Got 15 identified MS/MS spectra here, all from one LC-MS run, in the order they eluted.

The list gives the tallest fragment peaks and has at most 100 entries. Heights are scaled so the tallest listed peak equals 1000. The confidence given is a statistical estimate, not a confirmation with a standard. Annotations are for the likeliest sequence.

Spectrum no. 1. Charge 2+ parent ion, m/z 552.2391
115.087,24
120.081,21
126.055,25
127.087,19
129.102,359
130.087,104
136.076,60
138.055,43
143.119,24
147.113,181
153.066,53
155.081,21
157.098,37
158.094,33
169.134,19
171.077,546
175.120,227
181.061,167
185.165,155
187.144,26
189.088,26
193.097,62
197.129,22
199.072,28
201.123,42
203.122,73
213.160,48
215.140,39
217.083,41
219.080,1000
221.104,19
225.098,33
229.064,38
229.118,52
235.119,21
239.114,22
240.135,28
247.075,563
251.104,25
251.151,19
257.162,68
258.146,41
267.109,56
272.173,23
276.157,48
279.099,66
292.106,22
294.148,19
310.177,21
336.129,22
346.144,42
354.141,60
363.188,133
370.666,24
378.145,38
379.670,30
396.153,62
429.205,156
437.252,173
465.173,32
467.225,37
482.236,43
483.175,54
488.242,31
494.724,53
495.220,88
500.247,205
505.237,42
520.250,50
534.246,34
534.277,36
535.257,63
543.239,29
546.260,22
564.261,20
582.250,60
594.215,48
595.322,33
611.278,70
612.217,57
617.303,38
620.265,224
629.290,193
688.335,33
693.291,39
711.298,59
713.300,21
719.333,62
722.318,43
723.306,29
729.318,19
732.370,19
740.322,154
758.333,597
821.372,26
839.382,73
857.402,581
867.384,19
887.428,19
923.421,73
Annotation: y1 147.11, y2 276.16, y3 363.19, y4 500.25, y5 629.29, y6 758.33, y6++ 379.67, y7 857.40, y7++ 429.21, y8++ 494.72, b2 247.08, b3 346.14, y1-H2O 129.10, y1-NH3 130.09, y2-H2O 258.15, y4-H2O 482.24, y5-H2O 611.28, y6-H2O 740.32, y6-H2O++ 370.67, b2-H2O 229.06, a2 219.08, prec-H2O++ 543.24, int. SE-CO 189.09, int. SE-H2O 199.07, int. VE-CO 201.12, int. SE 217.08, int. HS 225.10, int. VE 229.12, int. EH-CO 239.11, int. EH 267.11, int. EHS-H2O 336.13, int. EHS 354.14, int. EEH-H2O 378.15, int. EEH 396.15, int. VEEH 495.22
Sequences that fit: {"DMVEEHSEK": "99%"}
Share of listed intensity explained: 59%
Taxon: Bombyx mori

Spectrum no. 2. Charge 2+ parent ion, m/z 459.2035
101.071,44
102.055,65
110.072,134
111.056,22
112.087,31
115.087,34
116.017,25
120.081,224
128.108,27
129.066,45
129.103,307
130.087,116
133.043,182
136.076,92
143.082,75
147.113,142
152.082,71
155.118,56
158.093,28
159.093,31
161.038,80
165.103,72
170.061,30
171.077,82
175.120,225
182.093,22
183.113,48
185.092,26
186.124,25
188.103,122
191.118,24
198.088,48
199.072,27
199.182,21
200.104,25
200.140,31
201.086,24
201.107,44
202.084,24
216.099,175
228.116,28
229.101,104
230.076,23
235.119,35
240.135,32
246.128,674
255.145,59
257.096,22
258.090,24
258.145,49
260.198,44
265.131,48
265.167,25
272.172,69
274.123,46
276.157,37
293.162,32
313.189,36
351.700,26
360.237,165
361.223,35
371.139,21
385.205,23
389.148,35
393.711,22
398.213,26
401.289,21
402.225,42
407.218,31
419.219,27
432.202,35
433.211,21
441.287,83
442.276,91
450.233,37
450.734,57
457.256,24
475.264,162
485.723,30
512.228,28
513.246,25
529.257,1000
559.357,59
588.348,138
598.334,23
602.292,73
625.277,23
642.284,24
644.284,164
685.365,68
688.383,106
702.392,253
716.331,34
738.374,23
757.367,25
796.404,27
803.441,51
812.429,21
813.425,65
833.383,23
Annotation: y1 175.12, y2 272.17, y3 432.20, y4 529.26, y4++ 265.13, y5 644.28, y6 757.37, b2 274.12, b3 389.15, y1-NH3 158.09, y2-NH3 255.15, y4-NH3 512.23, b3-H2O 371.14, a1 133.04, a2 246.13, Imm-R-NH3 112.09
Sequences that fit: {"C[Carbamidomethyl]IDPC[Carbamidomethyl]PR": "99%"}
Share of listed intensity explained: 35%
Taxon: Bombyx mori

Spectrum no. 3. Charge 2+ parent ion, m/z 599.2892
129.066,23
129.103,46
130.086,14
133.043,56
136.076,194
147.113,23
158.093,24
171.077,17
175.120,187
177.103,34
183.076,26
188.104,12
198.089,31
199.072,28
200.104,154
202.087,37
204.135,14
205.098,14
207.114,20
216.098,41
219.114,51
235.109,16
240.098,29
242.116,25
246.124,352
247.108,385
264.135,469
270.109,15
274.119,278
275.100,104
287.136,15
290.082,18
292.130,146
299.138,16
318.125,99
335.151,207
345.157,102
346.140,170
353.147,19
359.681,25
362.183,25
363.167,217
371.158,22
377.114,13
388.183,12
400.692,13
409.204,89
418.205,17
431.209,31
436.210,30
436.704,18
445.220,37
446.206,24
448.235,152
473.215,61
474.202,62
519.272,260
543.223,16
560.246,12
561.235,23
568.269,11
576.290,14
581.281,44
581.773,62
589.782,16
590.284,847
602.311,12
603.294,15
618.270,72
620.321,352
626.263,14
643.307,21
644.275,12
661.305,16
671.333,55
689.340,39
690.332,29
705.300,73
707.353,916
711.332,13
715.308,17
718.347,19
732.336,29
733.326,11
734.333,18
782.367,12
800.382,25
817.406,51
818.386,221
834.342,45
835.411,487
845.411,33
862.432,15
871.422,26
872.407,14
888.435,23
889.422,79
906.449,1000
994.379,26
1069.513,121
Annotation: y1 175.12, y2 335.15, y3 448.24, y4 519.27, y5 620.32, y6 707.35, y7 835.41, y7++ 418.21, y8 906.45, y9 1069.51, b2 292.13, b3 363.17, y1-NH3 158.09, y2-NH3 318.13, y3-NH3 431.21, y5-H2O 602.31, y5-NH3 603.29, y6-H2O 689.34, y6-NH3 690.33, y7-H2O 817.41, y7-NH3 818.39, y7-H2O++ 409.20, y8-H2O 888.44, y8-NH3 889.42, b2-H2O 274.12, b2-NH3 275.10, b3-H2O 345.16, b3-NH3 346.14, b4-H2O 473.22, b4-NH3 474.20, b5-H2O 560.25, b5-NH3 561.24, b7-H2O 732.34, b8-H2O 845.41, a2 264.14, prec-H2O++ 590.28, int. QS-CO 188.10, int. QS-H2O 198.09, int. AQ 200.10, int. YA-CO 207.11, int. QS 216.10, int. YA 235.11, int. AQS 287.14, int. AQST 388.18, int. TAIC[Carbamidomethyl] 446.21, Imm-C(cam) 133.04, Imm-Y 136.08
Sequences that fit: {"QYAQSTAIC[Carbamidomethyl]R": "99%"}
Share of listed intensity explained: 79%

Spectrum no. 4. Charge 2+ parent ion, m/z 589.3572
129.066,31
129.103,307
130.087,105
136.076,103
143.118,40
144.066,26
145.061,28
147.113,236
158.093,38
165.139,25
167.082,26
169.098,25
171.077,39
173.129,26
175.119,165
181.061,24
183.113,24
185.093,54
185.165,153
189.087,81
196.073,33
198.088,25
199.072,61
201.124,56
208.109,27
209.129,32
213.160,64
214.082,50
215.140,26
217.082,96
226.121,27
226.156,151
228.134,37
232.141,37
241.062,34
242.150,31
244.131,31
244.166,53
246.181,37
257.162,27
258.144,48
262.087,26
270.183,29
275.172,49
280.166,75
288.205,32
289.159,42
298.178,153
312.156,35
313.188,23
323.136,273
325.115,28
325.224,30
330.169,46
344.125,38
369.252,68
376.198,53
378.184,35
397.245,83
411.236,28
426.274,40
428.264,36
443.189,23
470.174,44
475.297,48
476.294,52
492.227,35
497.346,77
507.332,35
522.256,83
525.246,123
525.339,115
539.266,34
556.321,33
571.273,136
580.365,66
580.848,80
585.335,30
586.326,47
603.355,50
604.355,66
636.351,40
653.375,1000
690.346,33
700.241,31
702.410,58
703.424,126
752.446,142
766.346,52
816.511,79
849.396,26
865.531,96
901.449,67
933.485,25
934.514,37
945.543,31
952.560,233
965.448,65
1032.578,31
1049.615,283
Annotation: y1 175.12, y2 232.14, y4 428.26, y6 556.32, y7 653.38, y8 752.45, y9 865.53, y10 952.56, y11 1049.62, b2 226.16, b3 313.19, b4 426.27, b5 525.34, y1-NH3 158.09, y4-NH3 411.24, y7-NH3 636.35, y11-NH3 1032.58, b2-NH3 209.13, b5-H2O 507.33, a5 497.35, prec-NH3++ 580.85, int. PGA 226.12, int. PSL-H2O 280.17, int. PSL 298.18, int. PSLV 397.25
Sequences that fit: {"KPSLVPGAPVGR": "99%"}
Share of listed intensity explained: 41%
Taxon: Bombyx mori

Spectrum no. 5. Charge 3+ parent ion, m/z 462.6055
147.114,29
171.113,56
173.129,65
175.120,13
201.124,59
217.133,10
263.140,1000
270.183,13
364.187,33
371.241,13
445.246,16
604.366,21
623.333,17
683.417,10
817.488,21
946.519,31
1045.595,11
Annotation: y1 147.11, y5 604.37, y7 817.49, y8 946.52, y9 1045.60, b2 171.11, b3 270.18
Sequences that fit: {"GIVAVENVTEVKK": "90%"}
Share of listed intensity explained: 13%
Taxon: Bombyx mori

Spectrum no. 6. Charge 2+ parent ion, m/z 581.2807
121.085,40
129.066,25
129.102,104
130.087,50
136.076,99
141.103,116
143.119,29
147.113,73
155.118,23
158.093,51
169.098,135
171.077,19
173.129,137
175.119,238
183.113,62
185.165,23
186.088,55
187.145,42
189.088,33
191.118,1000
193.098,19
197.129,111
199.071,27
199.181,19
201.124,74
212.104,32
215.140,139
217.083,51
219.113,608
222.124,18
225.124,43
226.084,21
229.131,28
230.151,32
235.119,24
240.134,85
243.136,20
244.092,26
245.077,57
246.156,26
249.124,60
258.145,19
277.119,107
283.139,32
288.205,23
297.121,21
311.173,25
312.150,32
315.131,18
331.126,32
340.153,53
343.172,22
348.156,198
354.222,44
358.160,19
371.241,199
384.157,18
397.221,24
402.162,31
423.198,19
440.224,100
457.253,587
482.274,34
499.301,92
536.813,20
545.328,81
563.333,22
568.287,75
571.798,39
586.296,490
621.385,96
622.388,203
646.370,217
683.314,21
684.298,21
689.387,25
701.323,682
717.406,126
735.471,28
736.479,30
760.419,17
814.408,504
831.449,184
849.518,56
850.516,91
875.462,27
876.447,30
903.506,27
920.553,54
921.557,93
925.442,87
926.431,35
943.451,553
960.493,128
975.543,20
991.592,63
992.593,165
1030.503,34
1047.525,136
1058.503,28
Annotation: y1 175.12, y2 246.16, y4 457.25, y5 586.30, y6 701.32, y7 814.41, y8 943.45, b2 219.11, b3 348.16, y1-NH3 158.09, y2-NH3 229.13, y3-NH3 343.17, y4-NH3 440.22, y5-H2O 568.29, y6-H2O 683.31, y6-NH3 684.30, y8-H2O 925.44, y8-NH3 926.43, a2 191.12, int. NA 186.09, int. PN 212.10, int. EI-CO 215.14, int. DE-CO 217.08, int. EI-H2O 225.12, int. EI 243.14, int. DE 245.08, int. FE-CO 249.12, int. FE 277.12, int. PNA 283.14, int. EID-H2O 340.15, int. EID 358.16
Sequences that fit: {"AFEIDEPNAR": "99%"}
Share of listed intensity explained: 59%
Taxon: Bombyx mori

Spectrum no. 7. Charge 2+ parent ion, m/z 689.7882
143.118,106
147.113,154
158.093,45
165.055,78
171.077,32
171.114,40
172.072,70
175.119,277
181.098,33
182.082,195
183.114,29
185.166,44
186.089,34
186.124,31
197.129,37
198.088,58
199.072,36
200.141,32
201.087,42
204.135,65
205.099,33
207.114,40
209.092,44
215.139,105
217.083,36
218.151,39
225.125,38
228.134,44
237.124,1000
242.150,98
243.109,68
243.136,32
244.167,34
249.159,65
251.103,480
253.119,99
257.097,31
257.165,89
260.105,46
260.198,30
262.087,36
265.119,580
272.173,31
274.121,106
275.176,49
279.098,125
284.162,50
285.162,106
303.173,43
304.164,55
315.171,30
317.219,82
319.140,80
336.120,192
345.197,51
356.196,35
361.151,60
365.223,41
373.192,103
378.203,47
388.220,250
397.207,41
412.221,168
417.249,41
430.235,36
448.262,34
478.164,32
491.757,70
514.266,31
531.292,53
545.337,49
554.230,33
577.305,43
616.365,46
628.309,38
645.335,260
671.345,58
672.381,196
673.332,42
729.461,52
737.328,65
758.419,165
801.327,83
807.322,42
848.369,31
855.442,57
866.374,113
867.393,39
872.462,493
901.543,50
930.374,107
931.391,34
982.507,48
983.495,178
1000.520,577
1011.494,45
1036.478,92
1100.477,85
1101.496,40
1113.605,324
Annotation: y1 147.11, y2 218.15, y3 365.22, y6 801.33, y7 930.37, y9 1100.48, b2 279.10, b3 336.12, y2-H2O 200.14, y6-CH4SO 737.33, y7-CH4SO 866.37, y9-CH4SO 1036.48, a2 251.10
Sequences that fit: {"DYGLEC[Carbamidomethyl]EM[Oxidation]FAK": "90%"}
Share of listed intensity explained: 16%
Taxon: Bombyx mori
Probable second peptide in the scan: TYIQNLNNLER [z=2] - y1 175.12, b2 265.12, y2 304.16, b3 378.20, y3 417.25, y4 531.29, y5 645.34, y6 758.42, y7 872.46, y8 1000.52, y9 1113.61

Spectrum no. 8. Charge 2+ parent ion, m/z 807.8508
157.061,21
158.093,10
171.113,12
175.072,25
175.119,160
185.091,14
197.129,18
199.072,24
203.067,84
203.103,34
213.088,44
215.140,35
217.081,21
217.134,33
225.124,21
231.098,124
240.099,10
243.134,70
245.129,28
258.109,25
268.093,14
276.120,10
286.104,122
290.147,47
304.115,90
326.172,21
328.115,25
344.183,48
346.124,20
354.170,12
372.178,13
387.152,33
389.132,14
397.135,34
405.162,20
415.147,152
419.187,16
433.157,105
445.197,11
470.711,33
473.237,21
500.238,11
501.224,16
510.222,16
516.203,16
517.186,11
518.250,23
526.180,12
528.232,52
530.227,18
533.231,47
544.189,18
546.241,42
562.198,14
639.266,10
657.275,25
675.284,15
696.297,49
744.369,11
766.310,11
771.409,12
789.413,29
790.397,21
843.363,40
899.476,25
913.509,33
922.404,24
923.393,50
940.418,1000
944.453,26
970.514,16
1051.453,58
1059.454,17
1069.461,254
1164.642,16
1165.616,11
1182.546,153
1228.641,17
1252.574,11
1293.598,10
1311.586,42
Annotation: y1 175.12, y2 290.15, y3 419.19, y4 533.23, y5 696.30, y6 843.36, y7 940.42, y7++ 470.71, y8 1069.46, y9 1182.55, y10 1311.59, b2 203.07, b3 304.12, b4 433.16, b5 546.24, b6 675.28, y1-NH3 158.09, y4-NH3 516.20, y7-H2O 922.40, y7-NH3 923.39, y8-H2O 1051.45, b3-H2O 286.10, b4-H2O 415.15, b5-H2O 528.23, b6-H2O 657.28, a2 175.07, a3 276.12, a4 405.16, a5 518.25, int. DT-H2O 199.07, int. TE-CO 203.10, int. TE-H2O 213.09, int. EL-CO 215.14, int. DT 217.08, int. PF-CO 217.13, int. EL-H2O 225.12, int. TE 231.10, int. EL 243.13, int. PF 245.13, int. TEL-H2O 326.17, int. DTE-H2O 328.12, int. TEL 344.18, int. DTE 346.12, int. ELE 372.18, int. PFYNED 766.31
Sequences that fit: {"SDTELEPFYNEDR": "99%"}
Share of listed intensity explained: 84%
Taxon: Bombyx mori

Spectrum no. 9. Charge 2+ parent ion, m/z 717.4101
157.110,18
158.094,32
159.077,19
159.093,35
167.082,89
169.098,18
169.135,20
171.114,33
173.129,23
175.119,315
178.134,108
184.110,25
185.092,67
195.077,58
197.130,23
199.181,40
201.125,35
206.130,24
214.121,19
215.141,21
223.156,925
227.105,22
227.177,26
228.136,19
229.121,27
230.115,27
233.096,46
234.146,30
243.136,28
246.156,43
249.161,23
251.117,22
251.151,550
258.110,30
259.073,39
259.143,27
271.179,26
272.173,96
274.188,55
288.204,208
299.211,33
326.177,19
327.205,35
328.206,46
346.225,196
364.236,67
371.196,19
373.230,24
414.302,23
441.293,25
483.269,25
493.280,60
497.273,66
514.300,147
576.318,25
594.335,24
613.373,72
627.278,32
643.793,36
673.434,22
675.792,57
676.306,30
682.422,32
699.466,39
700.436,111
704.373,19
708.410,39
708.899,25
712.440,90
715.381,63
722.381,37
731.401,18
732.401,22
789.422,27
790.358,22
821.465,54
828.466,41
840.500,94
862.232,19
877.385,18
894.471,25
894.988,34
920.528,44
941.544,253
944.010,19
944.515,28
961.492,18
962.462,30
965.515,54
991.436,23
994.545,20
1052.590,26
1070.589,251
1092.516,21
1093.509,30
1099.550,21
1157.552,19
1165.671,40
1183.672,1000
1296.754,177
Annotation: y1 175.12, y2 288.20, y4 514.30, y5 613.37, y6 712.44, y7 840.50, y8 941.54, y9 1070.59, y10 1183.67, y11 1296.75, b2 251.15, b3 364.24, b4 493.28, b5 594.34, b6 722.38, b7 821.47, b8 920.53, y1-H2O 157.11, y1-NH3 158.09, y2-NH3 271.18, y4-NH3 497.27, y9-H2O 1052.59, y10-H2O 1165.67, b3-H2O 346.23, b5-H2O 576.32, b6-H2O 704.37, a2 223.16, prec-H2O++ 708.41, prec-NH3++ 708.90, int. VP-CO 169.14, int. VP 197.13, int. IL-CO 199.18, int. LE-CO 215.14, int. PE 227.11, int. IL 227.18, int. QV 228.14, int. TQ 230.12, int. LE 243.14, int. QVV 327.21
Sequences that fit: {"HILETQVVPELR": "99%"}
Share of listed intensity explained: 71%

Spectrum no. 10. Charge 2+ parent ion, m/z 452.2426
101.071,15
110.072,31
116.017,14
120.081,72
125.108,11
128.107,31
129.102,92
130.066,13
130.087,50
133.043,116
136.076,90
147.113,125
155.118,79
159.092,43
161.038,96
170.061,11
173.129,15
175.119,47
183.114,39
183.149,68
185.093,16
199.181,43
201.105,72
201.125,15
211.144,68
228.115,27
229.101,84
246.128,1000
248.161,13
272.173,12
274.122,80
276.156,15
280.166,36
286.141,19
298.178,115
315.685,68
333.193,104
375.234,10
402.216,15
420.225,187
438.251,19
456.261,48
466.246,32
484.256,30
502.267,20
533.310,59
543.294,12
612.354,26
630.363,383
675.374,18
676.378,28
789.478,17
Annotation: y1 147.11, y2 333.19, y3 420.23, y4 533.31, y5 630.36, y5++ 315.69, b2 274.12, b4 484.26, y1-H2O 129.10, y1-NH3 130.09, y3-H2O 402.22, y5-H2O 612.35, b4-H2O 466.25, a1 133.04, a2 246.13, int. LS-CO 173.13, int. LS-H2O 183.11, int. IP-CO 183.15, int. LS 201.13, int. IP 211.14, int. PLS-H2O 280.17, int. PLS 298.18, Imm-W 159.09
Sequences that fit: {"C[Carbamidomethyl]IPLSWK": "99%"}
Share of listed intensity explained: 74%

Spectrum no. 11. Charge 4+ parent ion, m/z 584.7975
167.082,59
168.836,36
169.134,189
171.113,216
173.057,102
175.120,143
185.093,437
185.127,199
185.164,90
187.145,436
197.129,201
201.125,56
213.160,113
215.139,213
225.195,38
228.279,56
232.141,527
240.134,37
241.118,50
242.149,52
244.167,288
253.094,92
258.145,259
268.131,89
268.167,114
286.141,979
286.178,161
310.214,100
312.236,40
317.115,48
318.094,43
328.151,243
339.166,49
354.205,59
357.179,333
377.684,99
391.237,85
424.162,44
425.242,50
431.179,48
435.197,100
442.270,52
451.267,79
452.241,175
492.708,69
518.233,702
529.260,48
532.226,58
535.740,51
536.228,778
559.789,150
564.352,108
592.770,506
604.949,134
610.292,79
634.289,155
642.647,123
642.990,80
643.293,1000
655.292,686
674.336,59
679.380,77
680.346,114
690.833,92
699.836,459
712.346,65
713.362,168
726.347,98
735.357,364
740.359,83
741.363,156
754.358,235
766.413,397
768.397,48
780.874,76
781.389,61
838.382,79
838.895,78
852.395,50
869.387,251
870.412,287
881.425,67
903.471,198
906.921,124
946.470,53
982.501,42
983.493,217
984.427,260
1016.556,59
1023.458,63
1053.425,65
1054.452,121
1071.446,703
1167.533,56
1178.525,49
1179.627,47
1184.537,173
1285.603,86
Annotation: y1 175.12, y3 451.27, y4 564.35, y5 679.38, y6 766.41, y7 903.47, y7++ 452.24, y8 1016.56, y9 1179.63, y11++ 712.35, y12++ 780.87, y13++ 838.38, y14++ 906.92, y14+++ 604.95, y15+++ 642.65, y16+++ 680.35, y17+++ 713.36, a2 171.11
Sequences that fit: {"TPVLLHDHDEYIHSDIYLR": "90%"}
Share of listed intensity explained: 14%

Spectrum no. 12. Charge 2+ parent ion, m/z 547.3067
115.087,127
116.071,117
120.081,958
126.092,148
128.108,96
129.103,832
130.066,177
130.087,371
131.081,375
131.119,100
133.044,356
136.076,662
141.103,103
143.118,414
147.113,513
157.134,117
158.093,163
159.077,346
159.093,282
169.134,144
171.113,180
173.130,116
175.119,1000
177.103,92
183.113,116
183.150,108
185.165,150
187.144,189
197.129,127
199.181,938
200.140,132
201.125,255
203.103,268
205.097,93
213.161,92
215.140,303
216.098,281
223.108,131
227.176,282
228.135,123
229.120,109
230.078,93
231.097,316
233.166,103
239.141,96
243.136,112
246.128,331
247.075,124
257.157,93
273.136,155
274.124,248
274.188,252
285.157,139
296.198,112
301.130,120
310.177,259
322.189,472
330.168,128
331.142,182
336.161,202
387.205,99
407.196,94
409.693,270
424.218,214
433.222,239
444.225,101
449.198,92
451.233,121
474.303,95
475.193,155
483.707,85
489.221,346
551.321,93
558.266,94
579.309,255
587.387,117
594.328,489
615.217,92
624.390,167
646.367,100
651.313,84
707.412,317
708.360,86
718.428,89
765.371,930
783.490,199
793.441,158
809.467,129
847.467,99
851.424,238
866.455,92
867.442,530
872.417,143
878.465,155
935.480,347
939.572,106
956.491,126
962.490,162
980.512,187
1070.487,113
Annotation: y1 147.11, y2 310.18, y3 424.22, y5 594.33, y6 707.41, y7 867.44, y8 980.51, b2 227.18, b3 387.21, y1-H2O 129.10, y1-NH3 130.09, y3-NH3 407.20, a2 199.18, int. GLN 285.16, int. C[Carbamidomethyl]IG 331.14, Imm-C(cam) 133.04, Imm-Y 136.08
Sequences that fit: {"ILC[Carbamidomethyl]IGLNYK": "99%"}
Share of listed intensity explained: 29%
Probable second peptide in the scan: MDEMLSVIR [z=2] - y1 175.12, b2 247.08, y4 474.30, y5 587.39, y6 718.43, y7 847.47

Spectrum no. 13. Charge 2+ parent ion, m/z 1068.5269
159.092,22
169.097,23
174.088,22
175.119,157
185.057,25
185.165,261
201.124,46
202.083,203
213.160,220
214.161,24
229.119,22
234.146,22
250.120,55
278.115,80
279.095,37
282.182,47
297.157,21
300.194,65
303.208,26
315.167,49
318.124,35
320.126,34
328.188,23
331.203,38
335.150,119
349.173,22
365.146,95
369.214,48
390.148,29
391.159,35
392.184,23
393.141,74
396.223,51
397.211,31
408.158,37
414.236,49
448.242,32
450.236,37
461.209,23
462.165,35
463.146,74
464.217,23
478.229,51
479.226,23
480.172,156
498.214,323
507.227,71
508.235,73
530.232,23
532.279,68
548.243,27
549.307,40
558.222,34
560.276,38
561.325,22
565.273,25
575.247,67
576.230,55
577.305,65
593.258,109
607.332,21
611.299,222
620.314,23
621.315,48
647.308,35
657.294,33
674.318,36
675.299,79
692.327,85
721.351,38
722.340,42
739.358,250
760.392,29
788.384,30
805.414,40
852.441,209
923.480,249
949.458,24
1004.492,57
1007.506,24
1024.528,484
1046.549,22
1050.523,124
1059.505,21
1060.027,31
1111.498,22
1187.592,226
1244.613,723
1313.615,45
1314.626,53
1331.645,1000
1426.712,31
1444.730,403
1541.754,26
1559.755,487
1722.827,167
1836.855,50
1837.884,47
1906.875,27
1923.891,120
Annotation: y1 175.12, y2 335.15, y3 498.21, y4 611.30, y5 739.36, y6 852.44, y7 923.48, y8 1024.53, y9 1187.59, y10 1244.61, y11 1331.65, y12 1444.73, y13 1559.76, y14 1722.83, y15 1836.86, y16 1923.89, b2 213.16, b3 300.19, b4 414.24, b5 577.31, b6 692.33, b7 805.41, b9 949.46, y2-NH3 318.12, y8-NH3 1007.51, y11-NH3 1314.63, y12-H2O 1426.71, y13-H2O 1541.75, y16-NH3 1906.88, b3-H2O 282.18, b4-H2O 396.22, b4-NH3 397.21, b5-NH3 560.28, b6-H2O 674.32, b6-NH3 675.30, b7-NH3 788.38, a2 185.17, a5 549.31, int. SN-CO 174.09, int. LS 201.12, int. SN 202.08, int. DL 229.12, int. NY-CO 250.12, int. NY 278.12, int. LSN-H2O 297.16, int. LSN 315.17, int. SNY 365.15, int. YDL 392.18, int. NYD 393.14, int. LSNY 478.23, int. SNYD 480.17, b2 isotope 214.16
Sequences that fit: {"VLSNYDLSGYTALQIYC[Carbamidomethyl]R": "99%"}
Share of listed intensity explained: 80%
Taxon: Bombyx mori

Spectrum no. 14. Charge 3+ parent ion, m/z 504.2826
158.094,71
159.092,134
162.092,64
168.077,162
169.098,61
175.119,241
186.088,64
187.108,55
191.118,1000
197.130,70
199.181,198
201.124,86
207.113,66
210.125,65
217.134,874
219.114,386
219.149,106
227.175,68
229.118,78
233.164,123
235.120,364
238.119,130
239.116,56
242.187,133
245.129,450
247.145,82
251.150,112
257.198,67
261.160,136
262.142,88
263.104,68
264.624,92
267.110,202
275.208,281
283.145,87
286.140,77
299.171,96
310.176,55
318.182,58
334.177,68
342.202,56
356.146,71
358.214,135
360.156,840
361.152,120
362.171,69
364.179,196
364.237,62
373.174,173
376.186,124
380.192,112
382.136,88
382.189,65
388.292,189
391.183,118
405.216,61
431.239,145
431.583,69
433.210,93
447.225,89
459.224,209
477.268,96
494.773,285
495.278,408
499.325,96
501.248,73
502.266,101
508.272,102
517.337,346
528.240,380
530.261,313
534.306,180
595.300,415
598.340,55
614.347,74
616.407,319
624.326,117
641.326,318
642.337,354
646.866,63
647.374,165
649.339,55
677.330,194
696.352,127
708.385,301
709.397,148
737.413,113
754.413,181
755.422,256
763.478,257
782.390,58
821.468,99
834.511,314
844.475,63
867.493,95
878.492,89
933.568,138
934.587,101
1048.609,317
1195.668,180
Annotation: y2 275.21, y3 388.29, y4 517.34, y5 616.41, y6 763.48, y7 834.51, y8 933.57, y9 1048.61, y10 1195.67, y10++ 598.34, y11++ 646.87, y11+++ 431.58, b2 219.11, b6 677.33, y2-H2O 257.20, y4-H2O 499.33, a2 191.12, a6 649.34, int. DVA 286.14, int. VAF 318.18, int. VEI 342.20, int. PFD 360.16, int. FDV 362.17, int. FVE 376.19, int. FDVA 433.21, int. AFVE 447.23, int. PFDV 459.22, int. PFDVA 530.26
Sequences that fit: {"FAPFDVAFVEIKK": "99%"}
Share of listed intensity explained: 37%
Taxon: Bombyx mori

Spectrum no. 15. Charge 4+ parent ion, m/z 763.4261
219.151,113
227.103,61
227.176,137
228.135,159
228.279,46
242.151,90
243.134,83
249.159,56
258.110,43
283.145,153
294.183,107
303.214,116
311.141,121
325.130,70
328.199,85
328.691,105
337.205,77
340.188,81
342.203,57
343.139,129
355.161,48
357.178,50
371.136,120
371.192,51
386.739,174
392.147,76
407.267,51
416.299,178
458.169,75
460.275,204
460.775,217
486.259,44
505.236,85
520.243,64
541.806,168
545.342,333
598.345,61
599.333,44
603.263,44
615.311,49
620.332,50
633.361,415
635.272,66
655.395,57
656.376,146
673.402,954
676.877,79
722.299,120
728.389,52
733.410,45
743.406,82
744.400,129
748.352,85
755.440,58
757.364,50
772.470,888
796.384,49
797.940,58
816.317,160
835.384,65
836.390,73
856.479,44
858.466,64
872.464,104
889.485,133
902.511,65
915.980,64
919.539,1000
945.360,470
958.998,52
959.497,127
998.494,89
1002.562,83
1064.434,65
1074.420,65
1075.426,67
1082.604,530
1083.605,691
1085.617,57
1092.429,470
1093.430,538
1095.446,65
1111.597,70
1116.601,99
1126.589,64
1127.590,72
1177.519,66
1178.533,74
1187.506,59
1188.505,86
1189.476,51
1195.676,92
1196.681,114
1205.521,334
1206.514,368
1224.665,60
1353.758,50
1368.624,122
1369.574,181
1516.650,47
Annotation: y2 294.18, y3 407.27, y5 633.36, y7 889.49, y8 1002.56, y9 1116.60, b2 227.18, b3 342.20, b5 486.26, b6 599.33, b7 728.39, b8 856.48, b11 1111.60, b12 1224.67, b13++ 676.88, b14++ 733.41, b15++ 797.94, y6-H2O 743.41, y6-NH3 744.40, y7-NH3 872.46, b17-H2O++ 902.51, a11 1083.61
Sequences that fit: {"IIDSGLEKPSALQIELNLNLQQPELFK": "90%"}
Share of listed intensity explained: 18%

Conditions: Sample species: Bombyx mori. The sample: material: whole animal; time: pupa, day 3 post-pupation; stage: pupa. Protein digestion was performed with trypsin. Instrument = Orbitrap Exploris 480; fragmentation = HCD.